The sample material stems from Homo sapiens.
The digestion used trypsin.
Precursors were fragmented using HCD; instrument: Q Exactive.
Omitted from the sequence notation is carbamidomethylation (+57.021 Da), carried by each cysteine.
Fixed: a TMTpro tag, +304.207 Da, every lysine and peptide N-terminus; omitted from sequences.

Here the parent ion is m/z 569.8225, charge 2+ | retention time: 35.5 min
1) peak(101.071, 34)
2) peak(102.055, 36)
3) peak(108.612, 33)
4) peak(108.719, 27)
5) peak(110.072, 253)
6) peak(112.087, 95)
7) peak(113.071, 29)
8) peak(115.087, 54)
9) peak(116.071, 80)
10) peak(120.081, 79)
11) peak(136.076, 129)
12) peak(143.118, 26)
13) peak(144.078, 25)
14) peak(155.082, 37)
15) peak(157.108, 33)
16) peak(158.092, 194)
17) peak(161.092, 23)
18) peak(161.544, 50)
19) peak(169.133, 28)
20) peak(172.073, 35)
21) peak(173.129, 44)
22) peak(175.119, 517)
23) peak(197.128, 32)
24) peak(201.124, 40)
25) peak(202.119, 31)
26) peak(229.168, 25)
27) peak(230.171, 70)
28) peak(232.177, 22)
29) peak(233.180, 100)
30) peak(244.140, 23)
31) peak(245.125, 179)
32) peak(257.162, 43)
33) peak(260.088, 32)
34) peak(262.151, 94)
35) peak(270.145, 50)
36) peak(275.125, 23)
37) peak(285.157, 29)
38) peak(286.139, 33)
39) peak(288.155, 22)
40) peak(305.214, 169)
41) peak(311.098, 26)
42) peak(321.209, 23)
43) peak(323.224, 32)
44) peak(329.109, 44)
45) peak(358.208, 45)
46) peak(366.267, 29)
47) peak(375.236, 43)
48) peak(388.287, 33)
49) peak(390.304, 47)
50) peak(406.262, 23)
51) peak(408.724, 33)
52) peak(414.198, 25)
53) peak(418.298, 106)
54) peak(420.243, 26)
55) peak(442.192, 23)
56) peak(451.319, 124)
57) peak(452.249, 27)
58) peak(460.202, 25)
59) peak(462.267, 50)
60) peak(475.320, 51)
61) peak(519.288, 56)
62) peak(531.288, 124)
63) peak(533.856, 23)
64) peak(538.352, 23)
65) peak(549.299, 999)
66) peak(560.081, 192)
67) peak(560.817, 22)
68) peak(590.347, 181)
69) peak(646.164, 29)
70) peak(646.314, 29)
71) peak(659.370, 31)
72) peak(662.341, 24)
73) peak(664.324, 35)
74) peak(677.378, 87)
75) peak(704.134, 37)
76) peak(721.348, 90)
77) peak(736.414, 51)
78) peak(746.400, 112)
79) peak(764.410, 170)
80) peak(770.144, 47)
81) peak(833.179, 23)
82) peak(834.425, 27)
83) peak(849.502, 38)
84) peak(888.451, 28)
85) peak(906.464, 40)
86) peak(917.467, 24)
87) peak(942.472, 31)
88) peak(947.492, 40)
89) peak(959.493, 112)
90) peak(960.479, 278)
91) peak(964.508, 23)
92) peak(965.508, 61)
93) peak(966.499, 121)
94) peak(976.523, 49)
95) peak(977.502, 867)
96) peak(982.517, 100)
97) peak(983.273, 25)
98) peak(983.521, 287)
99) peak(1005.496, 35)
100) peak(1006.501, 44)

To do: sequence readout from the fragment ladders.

Precursor m/z 569.8225 at 2+ works out to 1137.630 Da neutral mass.

Here is the y series, read from the C-terminus and starting from water plus a proton (19.018):
y1 175.119: +156.101 = R
y2 262.151: +87.032 = S
y3 375.236: +113.085 = L/I
y4 462.267: +87.031 = S
y5 549.299: +87.032 = S
y6 664.324: +115.025 = D
y7 721.348: +57.024 = G
Subtract the last y ion from the whole peptide (MH+): 417.29 = L/I with the terminal +304.21

b series | from N-terminus | start H+ (1.007):
b1 418.298: +417.291 = L/I with the terminal +304.21
b2 475.320: +57.022 = G
b3 590.347: +115.027 = D
b4 677.378: +87.031 = S
b5 764.410: +87.032 = S
From the final b ion to the full peptide (MH+, water subtracted): 356.22 = unidentified residues

Record: peptide LGDSSLSR, matched; mass 1137.631 Da, calculated. Note that the steps do not separate L from I.

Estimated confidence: 99%
Identified fragments:
549.299  y5
175.119  y1
158.092  y1-NH3
590.347  b3
245.125  y2-NH3
764.410  b5
305.214  cleaved tag
531.288  y5-H2O
746.400  b5-H2O
418.298  b1
112.087  immonium R-NH3
262.151  y2
721.348  y7
677.378  b4
475.320  b2
736.414  a5
270.145  SSL-H2O internal
462.267  y4
390.304  a1
358.208  y3-NH3
375.236  y3
664.324  y6
157.108  y1-H2O
260.088  GDS internal
659.370  b4-H2O
646.314  y6-H2O
244.140  y2-H2O
288.155  SSL internal
560.817  parent-H2O^2